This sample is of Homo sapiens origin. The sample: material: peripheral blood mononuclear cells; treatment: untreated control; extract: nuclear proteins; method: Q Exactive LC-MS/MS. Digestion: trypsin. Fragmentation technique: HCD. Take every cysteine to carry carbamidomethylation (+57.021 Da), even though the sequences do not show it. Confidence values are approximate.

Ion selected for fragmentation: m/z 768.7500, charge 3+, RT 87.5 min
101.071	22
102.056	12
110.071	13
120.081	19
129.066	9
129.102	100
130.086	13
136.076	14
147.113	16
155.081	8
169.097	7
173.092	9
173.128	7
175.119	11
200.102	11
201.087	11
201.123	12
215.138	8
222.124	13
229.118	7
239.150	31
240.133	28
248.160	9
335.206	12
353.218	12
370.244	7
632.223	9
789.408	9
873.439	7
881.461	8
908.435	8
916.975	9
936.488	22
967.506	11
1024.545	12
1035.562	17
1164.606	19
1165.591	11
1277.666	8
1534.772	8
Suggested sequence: QKLTAQVEQLEVFQREQTK at M+1
ID confidence: probable
Modified residues: none
Intensity explained: 75%
Backbone bonds with an ion: 11 of 18
Source protein: Nuclear mitotic apparatus protein 1 (NUMA1, Q14980)
Protein positions: 1531-1549
Protein's organism: Homo sapiens
Order not shown by the fragments: Q1-L3, Q6-V7, E8-Q9, Q14-Q17
Annotated peaks: a1 (101.071); imm E (102.056); b2-H2O(2+) (120.081); y1-H2O (129.102); y1-NH3 (130.086); y1 (147.113); int(TA-H2O) (155.081); int(TA) (173.092); int(AQ) (200.102); int(VE-CO) (201.123); int(LT) (215.138); int(VE) (229.118); b2-H2O (239.150); b2-NH3 (240.133); y2 (248.160); b3-NH3 (353.218); b3 (370.244); y6 (789.408); y14(2+) (881.461); y15(2+) (916.975); y7 (936.488); y16(2+) (967.506); y8 (1035.562); y9 (1164.606); y10 (1277.666); y12 (1534.772)